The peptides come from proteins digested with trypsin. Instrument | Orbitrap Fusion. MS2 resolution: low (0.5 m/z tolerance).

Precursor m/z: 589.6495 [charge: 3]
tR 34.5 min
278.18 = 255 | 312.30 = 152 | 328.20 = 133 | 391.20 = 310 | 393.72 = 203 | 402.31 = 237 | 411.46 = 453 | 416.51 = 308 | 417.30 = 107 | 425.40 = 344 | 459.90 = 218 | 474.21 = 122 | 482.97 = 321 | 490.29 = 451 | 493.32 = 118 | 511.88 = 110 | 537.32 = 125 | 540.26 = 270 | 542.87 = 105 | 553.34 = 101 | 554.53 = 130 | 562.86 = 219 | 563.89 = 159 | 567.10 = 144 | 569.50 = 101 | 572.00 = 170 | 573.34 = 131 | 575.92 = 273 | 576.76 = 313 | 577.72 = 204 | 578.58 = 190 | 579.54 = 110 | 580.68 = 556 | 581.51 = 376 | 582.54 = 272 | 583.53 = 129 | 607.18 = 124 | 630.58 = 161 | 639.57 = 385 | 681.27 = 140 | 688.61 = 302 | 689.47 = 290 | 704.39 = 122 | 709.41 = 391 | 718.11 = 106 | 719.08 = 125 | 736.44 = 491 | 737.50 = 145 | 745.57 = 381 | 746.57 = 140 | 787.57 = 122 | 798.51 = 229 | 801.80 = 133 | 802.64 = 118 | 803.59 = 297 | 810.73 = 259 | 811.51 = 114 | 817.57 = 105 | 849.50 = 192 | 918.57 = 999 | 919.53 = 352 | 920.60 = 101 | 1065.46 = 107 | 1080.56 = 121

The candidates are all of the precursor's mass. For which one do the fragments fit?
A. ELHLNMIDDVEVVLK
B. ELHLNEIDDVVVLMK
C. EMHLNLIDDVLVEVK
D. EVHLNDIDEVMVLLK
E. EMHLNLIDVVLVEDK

Which one? B, ELHLNEIDDVVVLMK.

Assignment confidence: 99%
Identified fragments: y2+ at 278.18, y3+ at 391.20, y7++ at 402.31, b7-H2O++ at 416.51, b7++ at 425.40, y8++ at 459.90, b8++ at 482.97, y4+ at 490.29, b4+ at 493.32, b9++ at 540.26, y10++ at 580.68, b11++ at 639.57, y6+ at 688.61, b6+ at 736.44, b6+ isotope at 737.50, b13++ at 745.57, y7+ at 803.59, b7+ at 849.50, y8+ at 918.57, y8+ isotope at 919.53